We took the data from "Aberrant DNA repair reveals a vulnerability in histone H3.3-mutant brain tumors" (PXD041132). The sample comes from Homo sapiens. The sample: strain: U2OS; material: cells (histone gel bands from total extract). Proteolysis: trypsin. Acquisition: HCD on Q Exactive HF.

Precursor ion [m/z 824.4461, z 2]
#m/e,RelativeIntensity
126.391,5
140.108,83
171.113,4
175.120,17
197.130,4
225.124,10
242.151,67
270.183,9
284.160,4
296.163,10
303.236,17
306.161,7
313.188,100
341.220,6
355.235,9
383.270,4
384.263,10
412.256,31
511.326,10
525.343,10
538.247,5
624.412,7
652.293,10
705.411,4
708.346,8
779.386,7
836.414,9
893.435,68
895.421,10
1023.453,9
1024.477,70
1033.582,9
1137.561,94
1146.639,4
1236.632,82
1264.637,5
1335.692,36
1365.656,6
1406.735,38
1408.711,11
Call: GK(prop)AVVLMGK(prop)NTMMR
Est. probability: 0.90
Mods: propionylation on K2 and propionylation on K9 | Chemical formula: C70H126N20O19S3 | Calculated monoisotopic mass: 1646.8670 Da | Explained intensity: 77% | From protein: Large ribosomal subunit protein uL10 (RPLP0, P05388) | Species: Homo sapiens | Residues whose order the peaks leave open: G1-K2, T11-M12
Marked peaks: AV internal (171.113); y1 (175.120); b2-NH3 (225.124); b2 (242.151); AVV internal (270.183); b3-NH3 (296.163); y2 (306.161); b3 (313.188); K(prop)AV internal (355.235); a4 (384.263); b4 (412.256); b5 (511.326); y4 (538.247); b6 (624.412); y5 (652.293); y6 (836.414); y7 (893.435); y8 (1024.477); y9 (1137.561); y10 (1236.632); y11 (1335.692); y12 (1406.735)